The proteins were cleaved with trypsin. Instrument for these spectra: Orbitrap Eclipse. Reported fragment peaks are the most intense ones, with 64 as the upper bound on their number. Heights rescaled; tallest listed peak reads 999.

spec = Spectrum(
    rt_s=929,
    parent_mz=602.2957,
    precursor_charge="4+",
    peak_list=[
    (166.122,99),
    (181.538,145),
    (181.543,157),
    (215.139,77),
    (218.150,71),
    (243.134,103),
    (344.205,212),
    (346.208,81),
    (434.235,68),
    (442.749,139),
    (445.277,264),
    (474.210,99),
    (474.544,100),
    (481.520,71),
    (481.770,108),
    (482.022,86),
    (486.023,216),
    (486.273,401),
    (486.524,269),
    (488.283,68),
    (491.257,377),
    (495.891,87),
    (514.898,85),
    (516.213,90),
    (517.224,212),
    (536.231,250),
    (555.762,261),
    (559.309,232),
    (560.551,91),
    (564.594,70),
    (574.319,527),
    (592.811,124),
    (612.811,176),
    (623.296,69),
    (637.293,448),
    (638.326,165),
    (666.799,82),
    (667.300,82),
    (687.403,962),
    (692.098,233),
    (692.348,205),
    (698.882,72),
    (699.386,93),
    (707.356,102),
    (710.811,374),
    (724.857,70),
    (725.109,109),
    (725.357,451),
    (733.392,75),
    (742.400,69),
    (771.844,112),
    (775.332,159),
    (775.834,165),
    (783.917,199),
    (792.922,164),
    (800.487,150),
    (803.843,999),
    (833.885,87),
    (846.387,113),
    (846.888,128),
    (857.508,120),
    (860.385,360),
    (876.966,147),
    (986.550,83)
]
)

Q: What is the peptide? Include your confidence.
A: {"RGATELTHEDYM(+15.99)EGILEVQAK": "99%"}

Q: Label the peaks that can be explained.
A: int LT at 215.139, y2 at 218.150, int EL at 243.134, y6^2+ at 344.205, y3 at 346.208, y4 at 445.277, b12^3+ at 474.210, b12^3+ iso1 at 474.544, b13^3+ at 517.224, b14^3+ at 536.231, b10^2+ at 555.762, y5 at 574.319, b11^2+ at 637.293, y6 at 687.403, b12^2+ at 710.811, b13^2+ at 775.332, b13^2+ iso1 at 775.834, y7 at 800.487, b14^2+ at 803.843, y8 at 857.508, b15^2+ at 860.385, y9 at 986.550

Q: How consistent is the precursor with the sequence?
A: The expected m/z is 602.2956, making the error +0.2 ppm.